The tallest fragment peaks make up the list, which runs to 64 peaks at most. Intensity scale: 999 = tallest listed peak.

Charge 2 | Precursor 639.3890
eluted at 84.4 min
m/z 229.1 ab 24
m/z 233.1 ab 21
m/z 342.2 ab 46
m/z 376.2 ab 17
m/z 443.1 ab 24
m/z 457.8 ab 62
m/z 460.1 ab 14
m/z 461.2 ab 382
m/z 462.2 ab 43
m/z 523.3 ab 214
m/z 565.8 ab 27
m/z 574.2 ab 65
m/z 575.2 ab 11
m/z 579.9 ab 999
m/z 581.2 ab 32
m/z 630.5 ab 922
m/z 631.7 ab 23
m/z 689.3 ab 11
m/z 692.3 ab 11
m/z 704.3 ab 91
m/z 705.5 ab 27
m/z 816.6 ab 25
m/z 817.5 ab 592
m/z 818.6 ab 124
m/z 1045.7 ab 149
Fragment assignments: [(630.5, "prec-H2O^2"), (817.5, "b5"), (461.2, "y4"), (1045.7, "b7"), (818.6, "b5 iso1"), (704.3, "b4"), (574.2, "y5"), (462.2, "y4 iso1"), (705.5, "b4 iso1"), (443.1, "y4-H2O"), (233.1, "y2"), (575.2, "y5 iso1")]
Sequence: [TMT6plex]-VIYVLPMLT
Certainty: 80%
Other contenders: none in contention

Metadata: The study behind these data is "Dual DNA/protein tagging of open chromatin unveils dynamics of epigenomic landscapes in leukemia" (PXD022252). The origin of the sample is Homo sapiens. Recorded for this sample: material: nuclear lysate; extract: streptavidin enrichment of biotin-tagged chromatin proteins. Proteins were proteolysed with trypsin. The instrument in this experiment was LTQ Orbitrap; ions were fragmented by CID. Fragment tolerance: 0.5 m/z.